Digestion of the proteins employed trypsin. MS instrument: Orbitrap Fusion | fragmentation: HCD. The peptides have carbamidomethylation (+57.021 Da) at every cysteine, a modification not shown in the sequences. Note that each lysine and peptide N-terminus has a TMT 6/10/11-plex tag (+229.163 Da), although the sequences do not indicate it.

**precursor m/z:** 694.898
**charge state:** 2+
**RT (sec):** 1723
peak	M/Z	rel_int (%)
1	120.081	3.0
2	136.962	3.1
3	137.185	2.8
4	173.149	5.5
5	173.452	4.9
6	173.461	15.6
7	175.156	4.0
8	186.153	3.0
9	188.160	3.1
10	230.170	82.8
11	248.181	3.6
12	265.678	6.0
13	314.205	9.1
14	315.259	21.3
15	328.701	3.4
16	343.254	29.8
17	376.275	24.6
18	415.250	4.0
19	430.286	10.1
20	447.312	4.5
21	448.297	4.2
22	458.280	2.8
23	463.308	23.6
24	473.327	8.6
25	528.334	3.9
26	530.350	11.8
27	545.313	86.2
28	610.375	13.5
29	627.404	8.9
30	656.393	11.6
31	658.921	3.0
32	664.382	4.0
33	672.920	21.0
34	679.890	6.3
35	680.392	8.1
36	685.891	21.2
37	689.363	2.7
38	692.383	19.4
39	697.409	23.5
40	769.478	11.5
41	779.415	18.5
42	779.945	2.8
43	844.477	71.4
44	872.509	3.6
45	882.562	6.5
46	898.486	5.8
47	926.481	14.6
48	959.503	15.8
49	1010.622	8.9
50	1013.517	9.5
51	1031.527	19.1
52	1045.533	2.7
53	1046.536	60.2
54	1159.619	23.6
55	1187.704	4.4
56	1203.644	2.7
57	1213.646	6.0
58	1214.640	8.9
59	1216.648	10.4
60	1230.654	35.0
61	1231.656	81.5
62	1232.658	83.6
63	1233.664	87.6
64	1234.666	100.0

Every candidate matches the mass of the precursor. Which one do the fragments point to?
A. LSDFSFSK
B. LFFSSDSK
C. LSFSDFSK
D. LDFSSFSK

The answer is A, LSDFSFSK.

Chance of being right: 99%
Labelled peaks: 120.081: imm(F), 230.170: intact tag, 315.259: a1, 343.254: b1, 376.275: y1, 430.286: b2, 463.308: y2, 545.313: b3, 610.375: y3, 664.382: a4, 685.891: p-H2O^2, 692.383: b4, 697.409: y4, 779.415: b5, 844.477: y5, 898.486: a6, 926.481: b6, 959.503: y6, 1013.517: b7, 1046.536: y7